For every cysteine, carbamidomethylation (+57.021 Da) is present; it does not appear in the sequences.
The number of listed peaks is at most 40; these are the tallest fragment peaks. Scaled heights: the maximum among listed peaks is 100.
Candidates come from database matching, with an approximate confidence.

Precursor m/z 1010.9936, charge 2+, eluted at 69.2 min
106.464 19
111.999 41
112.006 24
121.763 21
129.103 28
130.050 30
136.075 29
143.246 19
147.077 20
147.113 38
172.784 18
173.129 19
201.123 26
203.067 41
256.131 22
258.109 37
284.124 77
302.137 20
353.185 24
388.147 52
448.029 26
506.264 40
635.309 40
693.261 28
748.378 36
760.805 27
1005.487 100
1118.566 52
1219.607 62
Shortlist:
1. DSVTGNDLTIEQIEEMVK (0.99)
Error: +2.8 ppm | Bonds covered: 9 of 17 | Residues whose order the peaks leave open: D1-S2, T4-L8, E11-Q12, E15-V17
Fragment ions: 1005.487 (y8), 284.124 (b3-H2O), 1219.607 (y10), 1118.566 (y9), 388.147 (internal-TGND), 203.067 (b2), 506.264 (y4), 635.309 (y5), 147.113 (y1), 258.109 (internal-EQ), 748.378 (y6), 129.103 (y1-H2O), 201.123 (internal-VT), 302.137 (b3), 173.129 (internal-VT-CO)

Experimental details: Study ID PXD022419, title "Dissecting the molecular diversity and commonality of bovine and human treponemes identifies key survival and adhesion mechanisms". Recorded for this sample: organism: Treponema pedis; material: cell pellet. The enzyme used for digestion was trypsin. Run on Q Exactive.